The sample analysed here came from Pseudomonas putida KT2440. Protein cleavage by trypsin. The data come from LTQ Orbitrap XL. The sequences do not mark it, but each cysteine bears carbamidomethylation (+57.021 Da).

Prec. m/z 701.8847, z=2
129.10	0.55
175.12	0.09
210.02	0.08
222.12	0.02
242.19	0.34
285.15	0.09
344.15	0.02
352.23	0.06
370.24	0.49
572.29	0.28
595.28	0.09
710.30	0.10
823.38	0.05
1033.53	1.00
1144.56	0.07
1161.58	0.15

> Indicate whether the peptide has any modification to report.
No reportable modification.

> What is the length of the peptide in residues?
11 residues in total.

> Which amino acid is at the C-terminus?
Arginine (R)

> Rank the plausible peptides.
LKQPILDQYER
Confidence: 99%

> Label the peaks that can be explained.
1033.53 y8; 370.24 b3; 242.19 b2; 572.29 y9-H2O++; 1161.58 y9; 710.30 y5; 595.28 y4; 175.12 y1; 1144.56 y9-NH3; 352.23 b3-H2O